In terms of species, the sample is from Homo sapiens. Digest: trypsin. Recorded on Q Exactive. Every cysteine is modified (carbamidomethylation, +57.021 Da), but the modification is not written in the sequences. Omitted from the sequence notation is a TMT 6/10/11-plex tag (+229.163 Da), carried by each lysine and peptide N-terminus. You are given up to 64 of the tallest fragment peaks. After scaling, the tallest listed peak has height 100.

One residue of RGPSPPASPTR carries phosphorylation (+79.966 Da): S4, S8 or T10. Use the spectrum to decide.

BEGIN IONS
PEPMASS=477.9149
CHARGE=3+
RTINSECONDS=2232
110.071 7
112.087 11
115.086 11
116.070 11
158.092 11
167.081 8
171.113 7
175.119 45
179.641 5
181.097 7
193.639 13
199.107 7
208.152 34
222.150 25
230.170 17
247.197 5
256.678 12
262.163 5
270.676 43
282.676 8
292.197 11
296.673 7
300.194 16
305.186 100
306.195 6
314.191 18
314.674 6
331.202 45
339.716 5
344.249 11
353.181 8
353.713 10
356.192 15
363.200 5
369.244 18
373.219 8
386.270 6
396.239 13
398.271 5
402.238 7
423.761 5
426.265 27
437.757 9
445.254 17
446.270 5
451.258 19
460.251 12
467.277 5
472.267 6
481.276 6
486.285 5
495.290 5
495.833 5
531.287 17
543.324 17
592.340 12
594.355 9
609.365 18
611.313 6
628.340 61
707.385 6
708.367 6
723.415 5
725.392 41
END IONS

Supporting ion data: y5 at 531.287, y6 at 628.340 and y7 at 725.392. Fit: S4, not S8. The modification must be on S4, not on T10, to fit y5 at 531.287, y6 at 628.340 and y7 at 725.392. With the modification at S4, the peptide reads RGPS[+79.9663]PPASPTR.

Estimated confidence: 99%
Explained peaks:
mz,ion
112.087,imm(R-NH3)
158.092,y1-NH3
171.113,int PT-CO
175.119,y1
181.097,int PT-H2O
193.639,b1^2+
199.107,int PT
222.150,b2^2+
230.170,whole tag
262.163,b3-NH3^2+
270.676,b3^2+
305.186,b4-H3PO4^2+
314.674,y6^2+
353.181,int PPAS
353.713,b5-H3PO4^2+
356.192,y3-NH3
363.200,y7^2+
373.219,y3
386.270,b1
402.238,b6-H3PO4^2+
426.265,b2-NH3
437.757,b7-H3PO4^2+
445.254,prec-H3PO4^3+
460.251,y4
481.276,b8-H3PO4^2+
531.287,y5
609.365,b4-H3PO4
611.313,y6-NH3
628.340,y6
707.385,y7-H2O
708.367,y7-NH3
725.392,y7